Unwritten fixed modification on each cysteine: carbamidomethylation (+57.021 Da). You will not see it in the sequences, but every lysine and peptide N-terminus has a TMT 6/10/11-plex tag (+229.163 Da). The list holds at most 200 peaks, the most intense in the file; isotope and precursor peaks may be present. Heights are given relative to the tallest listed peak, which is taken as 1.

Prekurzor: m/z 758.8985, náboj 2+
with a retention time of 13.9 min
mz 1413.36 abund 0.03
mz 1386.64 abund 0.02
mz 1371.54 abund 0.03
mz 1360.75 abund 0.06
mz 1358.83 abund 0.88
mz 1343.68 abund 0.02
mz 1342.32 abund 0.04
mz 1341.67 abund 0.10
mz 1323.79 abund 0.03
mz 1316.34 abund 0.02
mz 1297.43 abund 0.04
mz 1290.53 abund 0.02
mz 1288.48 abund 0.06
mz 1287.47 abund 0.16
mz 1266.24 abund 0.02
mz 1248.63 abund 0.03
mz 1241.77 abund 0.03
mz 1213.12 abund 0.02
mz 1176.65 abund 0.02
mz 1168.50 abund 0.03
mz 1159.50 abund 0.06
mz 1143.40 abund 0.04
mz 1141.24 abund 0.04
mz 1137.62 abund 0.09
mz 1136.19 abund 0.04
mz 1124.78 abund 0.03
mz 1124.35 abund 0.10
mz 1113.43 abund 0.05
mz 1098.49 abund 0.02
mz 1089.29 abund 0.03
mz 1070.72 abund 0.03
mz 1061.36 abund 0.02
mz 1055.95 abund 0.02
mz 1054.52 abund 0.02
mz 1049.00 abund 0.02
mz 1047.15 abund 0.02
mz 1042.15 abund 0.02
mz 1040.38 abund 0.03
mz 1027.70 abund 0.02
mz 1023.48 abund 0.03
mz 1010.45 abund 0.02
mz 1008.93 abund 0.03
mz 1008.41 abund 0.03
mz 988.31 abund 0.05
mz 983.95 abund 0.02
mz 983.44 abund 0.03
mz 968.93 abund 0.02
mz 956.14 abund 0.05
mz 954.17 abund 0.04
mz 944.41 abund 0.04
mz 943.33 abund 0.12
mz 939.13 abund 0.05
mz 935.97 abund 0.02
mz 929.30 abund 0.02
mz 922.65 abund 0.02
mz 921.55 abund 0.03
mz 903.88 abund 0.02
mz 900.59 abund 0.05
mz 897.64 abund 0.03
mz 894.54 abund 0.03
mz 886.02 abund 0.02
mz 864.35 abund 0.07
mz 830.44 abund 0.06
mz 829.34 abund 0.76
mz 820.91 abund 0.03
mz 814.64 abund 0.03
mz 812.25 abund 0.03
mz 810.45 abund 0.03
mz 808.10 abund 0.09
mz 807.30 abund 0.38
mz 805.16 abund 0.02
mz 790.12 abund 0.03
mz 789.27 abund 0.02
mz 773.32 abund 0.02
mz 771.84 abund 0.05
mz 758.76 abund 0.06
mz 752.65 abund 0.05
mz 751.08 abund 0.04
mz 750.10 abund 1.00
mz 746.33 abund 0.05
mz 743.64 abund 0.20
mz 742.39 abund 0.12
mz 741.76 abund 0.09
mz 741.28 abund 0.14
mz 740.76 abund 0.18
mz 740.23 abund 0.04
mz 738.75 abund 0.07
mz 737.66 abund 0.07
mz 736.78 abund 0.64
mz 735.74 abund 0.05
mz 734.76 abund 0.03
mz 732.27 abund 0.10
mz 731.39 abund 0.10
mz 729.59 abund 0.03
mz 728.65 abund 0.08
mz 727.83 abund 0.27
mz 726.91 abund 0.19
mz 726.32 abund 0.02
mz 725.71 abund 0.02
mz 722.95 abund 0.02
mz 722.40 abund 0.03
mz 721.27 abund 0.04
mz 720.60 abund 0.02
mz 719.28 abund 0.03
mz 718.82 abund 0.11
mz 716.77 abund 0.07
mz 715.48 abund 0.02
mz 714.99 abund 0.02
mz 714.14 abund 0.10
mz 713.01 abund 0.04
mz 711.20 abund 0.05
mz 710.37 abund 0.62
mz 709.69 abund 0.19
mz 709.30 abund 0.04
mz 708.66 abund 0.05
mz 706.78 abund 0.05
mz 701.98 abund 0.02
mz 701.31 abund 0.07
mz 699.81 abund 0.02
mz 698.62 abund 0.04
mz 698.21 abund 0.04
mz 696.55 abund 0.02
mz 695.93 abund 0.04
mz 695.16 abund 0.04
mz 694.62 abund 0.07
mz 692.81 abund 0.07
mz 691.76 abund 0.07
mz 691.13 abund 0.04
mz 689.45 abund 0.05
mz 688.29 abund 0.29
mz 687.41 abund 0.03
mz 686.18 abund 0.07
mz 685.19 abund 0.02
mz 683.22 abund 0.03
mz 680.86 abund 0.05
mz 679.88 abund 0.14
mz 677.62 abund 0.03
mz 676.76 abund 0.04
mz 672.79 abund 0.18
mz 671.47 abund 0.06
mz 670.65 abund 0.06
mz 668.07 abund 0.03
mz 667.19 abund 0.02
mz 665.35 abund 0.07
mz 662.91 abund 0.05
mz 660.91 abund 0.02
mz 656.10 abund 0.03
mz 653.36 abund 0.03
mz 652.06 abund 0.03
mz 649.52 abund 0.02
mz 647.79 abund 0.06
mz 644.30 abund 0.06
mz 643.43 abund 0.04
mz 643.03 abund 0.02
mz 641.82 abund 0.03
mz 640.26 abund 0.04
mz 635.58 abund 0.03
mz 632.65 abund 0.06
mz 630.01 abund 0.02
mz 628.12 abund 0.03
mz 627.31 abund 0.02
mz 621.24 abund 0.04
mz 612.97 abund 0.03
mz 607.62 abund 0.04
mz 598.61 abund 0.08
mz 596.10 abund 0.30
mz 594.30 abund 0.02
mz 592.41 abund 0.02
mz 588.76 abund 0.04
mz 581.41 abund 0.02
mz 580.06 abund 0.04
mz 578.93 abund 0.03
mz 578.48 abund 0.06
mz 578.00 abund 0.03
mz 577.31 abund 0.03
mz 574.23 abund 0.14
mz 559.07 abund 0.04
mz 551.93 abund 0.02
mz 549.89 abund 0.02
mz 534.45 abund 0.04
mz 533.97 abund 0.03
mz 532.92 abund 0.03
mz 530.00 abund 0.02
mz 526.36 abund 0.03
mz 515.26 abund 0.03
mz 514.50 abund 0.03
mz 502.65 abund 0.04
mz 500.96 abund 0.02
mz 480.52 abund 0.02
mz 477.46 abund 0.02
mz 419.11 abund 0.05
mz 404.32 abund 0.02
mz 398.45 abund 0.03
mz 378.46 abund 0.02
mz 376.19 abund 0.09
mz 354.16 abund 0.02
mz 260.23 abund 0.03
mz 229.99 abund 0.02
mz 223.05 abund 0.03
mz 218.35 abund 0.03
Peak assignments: y1 = 376.19, y3 = 574.23, y4 = 688.29, y4 isotope = 689.45, p-18^2+ = 750.10, y5-18 = 807.30, y5-18 isotope = 808.10, b5-17 = 812.25, b5 = 829.34, b5 isotope = 830.44, b6 = 943.33, b6 isotope = 944.41, y7 = 1010.45, b7 = 1040.38, y8 or b8-17 = 1124.35
Candidate sequences:
- YNANDNPTK with a sodium ion in place of a proton (+21.982 Da) (unlocalised)	fairly confident, 90%
Source protein: Bifunctional aldehyde-alcohol dehydrogenase AdhE (adhE, P0A9Q8)
Residues: 751-759

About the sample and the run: Species of origin: Escherichia coli. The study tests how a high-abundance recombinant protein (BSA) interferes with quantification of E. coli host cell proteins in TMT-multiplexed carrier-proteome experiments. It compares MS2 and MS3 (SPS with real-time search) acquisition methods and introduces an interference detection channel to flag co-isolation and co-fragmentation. Sample conditions: strain: DH5-alpha; material: cell lysate digest; medium: LB broth. Proteolysis: trypsin. The instrument in this experiment was Orbitrap Fusion; ions were fragmented by CID. Expect fragment mass errors of up to 0.5 m/z.